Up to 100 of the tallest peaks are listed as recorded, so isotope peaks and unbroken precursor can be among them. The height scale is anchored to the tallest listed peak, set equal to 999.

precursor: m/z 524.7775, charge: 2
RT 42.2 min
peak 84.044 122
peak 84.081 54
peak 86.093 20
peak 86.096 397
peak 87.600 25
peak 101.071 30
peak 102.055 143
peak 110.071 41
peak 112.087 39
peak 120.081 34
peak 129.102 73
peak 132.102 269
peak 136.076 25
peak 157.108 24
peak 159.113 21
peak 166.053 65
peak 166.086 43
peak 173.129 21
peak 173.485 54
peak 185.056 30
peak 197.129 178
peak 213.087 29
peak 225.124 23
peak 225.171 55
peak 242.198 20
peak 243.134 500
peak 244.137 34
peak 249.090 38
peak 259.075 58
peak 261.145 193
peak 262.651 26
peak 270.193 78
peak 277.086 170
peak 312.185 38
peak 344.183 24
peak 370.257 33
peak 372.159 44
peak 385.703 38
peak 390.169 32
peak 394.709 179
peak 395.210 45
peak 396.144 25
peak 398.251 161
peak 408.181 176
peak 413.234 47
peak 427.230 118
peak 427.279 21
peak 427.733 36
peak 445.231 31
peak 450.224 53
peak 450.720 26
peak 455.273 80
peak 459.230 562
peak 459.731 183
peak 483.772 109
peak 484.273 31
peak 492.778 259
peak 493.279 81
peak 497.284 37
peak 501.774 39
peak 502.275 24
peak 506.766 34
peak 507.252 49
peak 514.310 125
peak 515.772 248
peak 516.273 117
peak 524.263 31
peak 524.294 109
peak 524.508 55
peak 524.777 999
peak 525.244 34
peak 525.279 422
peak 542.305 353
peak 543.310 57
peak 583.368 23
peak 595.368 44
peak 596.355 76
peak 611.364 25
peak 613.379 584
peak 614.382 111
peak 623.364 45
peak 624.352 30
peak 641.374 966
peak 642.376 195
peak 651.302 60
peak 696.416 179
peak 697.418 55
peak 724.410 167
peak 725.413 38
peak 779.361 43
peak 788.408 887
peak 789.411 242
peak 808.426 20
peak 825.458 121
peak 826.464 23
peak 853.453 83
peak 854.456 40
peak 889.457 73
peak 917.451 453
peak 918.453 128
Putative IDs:
- RLQGSVM(+15.99)EL, near certain, 99%
Theoretical neutral mass: 1047.5383 Da
Error: +2.1 ppm
Backbone bonds with an ion: 7 of 8
Source protein: Tripartite motif-containing protein 5 (TRIM5, Q9C035)
Residues: 238-246
Species: Homo sapiens
Order taken from the database: R1-L2
Matched peaks: 132.102 [y1]; 261.145 [y2]; 408.181 [y3]; 507.252 [y4]; 651.302 [y6]; 779.361 [y7]; 270.193 [b2]; 398.251 [b3]; 455.273 [b4]; 542.305 [b5]; 641.374 [b6]; 788.408 [b7]; 394.709 [b7++]; 917.451 [b8]; 459.230 [b8++]; 243.134 [y2-H2O]; 344.183 [y3-CH4SO]; 390.169 [y3-H2O]; 262.651 [b5-H2O++]; 623.364 [b6-H2O]; 624.352 [b6-NH3]; 312.185 [b6-H2O++]; 724.410 [b7-CH4SO]; 385.703 [b7-H2O++]; 853.453 [b8-CH4SO]; 450.224 [b8-H2O++]; 450.720 [b8-NH3++]; 242.198 [a2]; 370.257 [a3]; 427.279 [a4]; 514.310 [a5]; 613.379 [a6]; 889.457 [a8]; 492.778 [precursor-CH4SO++]; 515.772 [precursor-H2O++]; 524.777 [precursor++]; 249.090 [internal M(+15.99)E-CO]; 259.075 [internal M(+15.99)E-H2O]; 277.086 [internal M(+15.99)E]; 84.044 [Imm-E-H2O]; 86.096 [Imm-L/I]; 101.071 [Imm-Q]; 102.055 [Imm-E]; 112.087 [Imm-R-NH3]; 244.137 [y2-H2O 13C]; 395.210 [b7++ 13C]; 459.731 [b8++ 13C]; 493.279 [precursor-CH4SO++ 13C]; 516.273 [precursor-H2O++ 13C]; 525.279 [precursor++ 13C]; 543.310 [b5 13C]; 614.382 [a6 13C]; 642.376 [b6 13C]; 725.413 [b7-CH4SO 13C]; 789.411 [b7 13C]; 854.456 [b8-CH4SO 13C]; 918.453 [b8 13C]

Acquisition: Sample origin: Homo sapiens. Sample conditions: run type: fraction series; strain: SK-N-MC expressing HLA-A*02:01; material: cells; health: Ewing sarcoma; treatment: interferon gamma; dose: 100 IU/mL; time: 24 h; extract: HLA class I peptides (bb7.2 immunoprecipitation); fraction: 1. Measurement was carried out with no protease digestion. The instrument was Orbitrap Fusion, and the fragmentation method was HCD.